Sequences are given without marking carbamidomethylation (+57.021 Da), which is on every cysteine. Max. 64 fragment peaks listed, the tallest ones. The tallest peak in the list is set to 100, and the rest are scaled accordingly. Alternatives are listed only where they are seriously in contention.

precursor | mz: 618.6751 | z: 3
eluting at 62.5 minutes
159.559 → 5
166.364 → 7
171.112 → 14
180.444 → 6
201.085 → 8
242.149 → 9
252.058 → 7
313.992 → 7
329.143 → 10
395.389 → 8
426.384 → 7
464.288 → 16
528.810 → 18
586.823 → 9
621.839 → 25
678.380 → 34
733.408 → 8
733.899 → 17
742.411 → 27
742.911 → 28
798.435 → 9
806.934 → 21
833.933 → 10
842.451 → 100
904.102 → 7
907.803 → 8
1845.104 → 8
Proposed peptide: AVAEQLADEAAELVLRR, probability 0.90
Formula: C79H136N24O27
Monoisotopic mass: 1853.0007 Da
Error: +1.5 ppm
Backbone bonds with an ion: 7 of 16
Protein: inositol-phosphate phosphatase (suhB, I7FCA6)
Protein positions: 13-29
Organism: Mycolicibacterium smegmatis
Identified fragments: b2 171.112, AE internal 201.085, b3 242.149, AEQ internal 329.143, y8++ 464.288, y9++ 528.810, y11++ 621.839, y12++ 678.380, y13-H2O++ 733.408, y13-NH3++ 733.899, y13++ 742.411, y13++ iso1 742.911, y14++ 806.934, y15-NH3++ 833.933, y15++ 842.451

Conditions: Sampled organism(s): Mycolicibacterium smegmatis. Sample conditions: material: cells; genotype: wild type (untagged); time: stationary phase (24 h); medium: Middlebrook 7H9 with 0.2% glycerol and 0.05% Tween 80; extract: anti-FLAG immunoprecipitation eluate. Peptides were produced with trypsin as the protease. Mass spectrometer Orbitrap Fusion Lumos, fragmentation HCD.